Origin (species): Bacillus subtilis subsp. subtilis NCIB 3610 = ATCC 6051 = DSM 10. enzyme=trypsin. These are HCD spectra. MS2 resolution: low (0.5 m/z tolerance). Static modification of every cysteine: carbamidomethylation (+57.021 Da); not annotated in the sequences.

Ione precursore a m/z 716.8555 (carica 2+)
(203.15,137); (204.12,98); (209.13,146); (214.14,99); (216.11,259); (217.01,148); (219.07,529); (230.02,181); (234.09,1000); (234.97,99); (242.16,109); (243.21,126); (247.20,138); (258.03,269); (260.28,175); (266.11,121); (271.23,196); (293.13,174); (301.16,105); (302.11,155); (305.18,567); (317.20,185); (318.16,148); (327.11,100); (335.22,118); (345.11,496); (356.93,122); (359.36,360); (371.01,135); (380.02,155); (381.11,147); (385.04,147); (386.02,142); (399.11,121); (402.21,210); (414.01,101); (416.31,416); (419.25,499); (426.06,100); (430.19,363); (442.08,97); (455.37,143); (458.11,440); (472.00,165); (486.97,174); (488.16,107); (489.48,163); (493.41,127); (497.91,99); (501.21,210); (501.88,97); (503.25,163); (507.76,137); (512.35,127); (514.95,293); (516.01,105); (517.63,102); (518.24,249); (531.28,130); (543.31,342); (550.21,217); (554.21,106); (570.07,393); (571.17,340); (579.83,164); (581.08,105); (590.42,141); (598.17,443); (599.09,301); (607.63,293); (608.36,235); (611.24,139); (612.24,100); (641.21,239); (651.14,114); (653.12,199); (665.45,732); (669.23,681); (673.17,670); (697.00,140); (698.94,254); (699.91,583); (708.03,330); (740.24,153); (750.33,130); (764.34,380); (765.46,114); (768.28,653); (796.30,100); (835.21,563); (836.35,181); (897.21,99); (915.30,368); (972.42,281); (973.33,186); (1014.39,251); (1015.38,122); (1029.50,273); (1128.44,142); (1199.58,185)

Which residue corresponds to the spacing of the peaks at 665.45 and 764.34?
A residue mass of 99.07, that of valine (V), matches the observed gap of 98.89.

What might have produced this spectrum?
SMGQGHAVFVNASK
Match confidence: firm, 99%
Other possibilities: -

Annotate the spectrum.
- y(2), 234.09
- y(6), 665.45
- b(7), 669.23
- y(13)^2, 673.17
- b(8), 768.28
- y(3), 305.18
- b(2), 219.07
- y(4), 419.25
- b(6), 598.17
- b(9)^2, 458.11
- y(7), 764.34
- b(9), 915.30
- parent-H2O^2, 708.03
- y(9), 972.42
- y(10), 1029.50
- b(3)-H2O, 258.03
- y(2)-H2O, 216.11
- b(10), 1014.39
- y(5), 518.24
- y(5)-NH3, 501.21
- y(9) M+1, 973.33
- b(12), 1199.58
- b(11), 1128.44
- b(8)-H2O, 750.33
- b(10) M+1, 1015.38
- y(7) M+1, 765.46

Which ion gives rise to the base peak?
The ion observed at m/z 234.09 is y(2). It represents the last 2 residues (SK), charge 1+.